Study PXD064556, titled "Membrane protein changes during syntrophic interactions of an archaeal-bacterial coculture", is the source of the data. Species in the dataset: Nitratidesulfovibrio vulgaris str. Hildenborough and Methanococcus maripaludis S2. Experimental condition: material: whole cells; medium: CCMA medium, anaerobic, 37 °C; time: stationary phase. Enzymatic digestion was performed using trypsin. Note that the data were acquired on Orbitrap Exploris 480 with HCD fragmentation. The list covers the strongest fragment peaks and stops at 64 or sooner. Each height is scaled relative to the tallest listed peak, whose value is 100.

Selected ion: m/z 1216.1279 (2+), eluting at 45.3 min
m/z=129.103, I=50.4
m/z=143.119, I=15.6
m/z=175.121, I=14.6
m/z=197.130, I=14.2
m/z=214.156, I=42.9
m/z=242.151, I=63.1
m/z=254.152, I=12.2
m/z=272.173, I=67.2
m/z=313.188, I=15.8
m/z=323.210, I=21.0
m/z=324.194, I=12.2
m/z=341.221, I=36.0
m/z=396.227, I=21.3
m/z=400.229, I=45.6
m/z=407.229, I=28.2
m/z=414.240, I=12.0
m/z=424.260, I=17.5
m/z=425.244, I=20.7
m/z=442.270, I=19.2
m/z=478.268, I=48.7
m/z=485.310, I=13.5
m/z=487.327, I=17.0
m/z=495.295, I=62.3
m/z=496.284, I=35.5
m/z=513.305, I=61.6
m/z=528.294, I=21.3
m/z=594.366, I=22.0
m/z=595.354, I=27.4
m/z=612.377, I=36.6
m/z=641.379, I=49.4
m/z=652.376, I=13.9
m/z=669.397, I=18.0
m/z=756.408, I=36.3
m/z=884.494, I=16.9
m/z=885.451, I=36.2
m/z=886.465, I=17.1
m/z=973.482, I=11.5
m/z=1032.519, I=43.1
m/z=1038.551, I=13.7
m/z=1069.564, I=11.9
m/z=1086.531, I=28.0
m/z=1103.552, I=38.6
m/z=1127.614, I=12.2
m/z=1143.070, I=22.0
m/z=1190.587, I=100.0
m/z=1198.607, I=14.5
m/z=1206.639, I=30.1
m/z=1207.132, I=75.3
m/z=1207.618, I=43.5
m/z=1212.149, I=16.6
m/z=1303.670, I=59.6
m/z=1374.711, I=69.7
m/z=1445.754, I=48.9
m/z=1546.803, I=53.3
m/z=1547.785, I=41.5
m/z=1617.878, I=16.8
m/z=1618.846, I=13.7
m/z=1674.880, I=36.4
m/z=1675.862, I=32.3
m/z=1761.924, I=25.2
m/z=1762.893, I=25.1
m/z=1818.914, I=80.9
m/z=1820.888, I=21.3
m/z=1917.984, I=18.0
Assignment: QIVTAVGSGATAALSAFEDLQQPR isolated at M+1
Estimated confidence: 90%
Other contenders: none close
Calculated mass: 2429.2551 Da
Backbone bonds with an ion: 20 of 23
Observed mass: 2430.241 Da (M+1 peak)
Residues the ladder does not order: Q1-I2, S8-A10
What each peak is:
m/z=129.103, I=50.4 (?)
m/z=143.119, I=15.6 (?)
m/z=175.121, I=14.6 (y1)
m/z=197.130, I=14.2 (?)
m/z=214.156, I=42.9 (a2)
m/z=242.151, I=63.1 (b2)
m/z=254.152, I=12.2 (?)
m/z=272.173, I=67.2 (y2)
m/z=313.188, I=15.8 (?)
m/z=323.210, I=21.0 (b3-H2O)
m/z=324.194, I=12.2 (b3-NH3)
m/z=341.221, I=36.0 (b3)
m/z=396.227, I=21.3 (?)
m/z=400.229, I=45.6 (y3)
m/z=407.229, I=28.2 (?)
m/z=414.240, I=12.0 (?)
m/z=424.260, I=17.5 (b4-H2O)
m/z=425.244, I=20.7 (b4-NH3)
m/z=442.270, I=19.2 (b4)
m/z=478.268, I=48.7 (?)
m/z=485.310, I=13.5 (a5)
m/z=487.327, I=17.0 (?)
m/z=495.295, I=62.3 (b5-H2O)
m/z=496.284, I=35.5 (b5-NH3)
m/z=513.305, I=61.6 (b5)
m/z=528.294, I=21.3 (y4)
m/z=594.366, I=22.0 (b6-H2O)
m/z=595.354, I=27.4 (b6-NH3)
m/z=612.377, I=36.6 (b6)
m/z=641.379, I=49.4 (y5)
m/z=652.376, I=13.9 (b7-NH3)
m/z=669.397, I=18.0 (b7)
m/z=756.408, I=36.3 (y6)
m/z=884.494, I=16.9 (b10)
m/z=885.451, I=36.2 (y7)
m/z=886.465, I=17.1 (?)
m/z=973.482, I=11.5 (?)
m/z=1032.519, I=43.1 (y8)
m/z=1038.551, I=13.7 (?)
m/z=1069.564, I=11.9 (?)
m/z=1086.531, I=28.0 (y9-NH3)
m/z=1103.552, I=38.6 (y9)
m/z=1127.614, I=12.2 (b13)
m/z=1143.070, I=22.0 (?)
m/z=1190.587, I=100.0 (y10)
m/z=1198.607, I=14.5 (?)
m/z=1206.639, I=30.1 (prec-H2O²⁺)
m/z=1207.132, I=75.3 (prec-NH3²⁺)
m/z=1207.618, I=43.5 (?)
m/z=1212.149, I=16.6 (?)
m/z=1303.670, I=59.6 (y11)
m/z=1374.711, I=69.7 (y12)
m/z=1445.754, I=48.9 (y13)
m/z=1546.803, I=53.3 (y14)
m/z=1547.785, I=41.5 (?)
m/z=1617.878, I=16.8 (?)
m/z=1618.846, I=13.7 (?)
m/z=1674.880, I=36.4 (b18)
m/z=1675.862, I=32.3 (?)
m/z=1761.924, I=25.2 (?)
m/z=1762.893, I=25.1 (?)
m/z=1818.914, I=80.9 (y18)
m/z=1820.888, I=21.3 (?)
m/z=1917.984, I=18.0 (y19)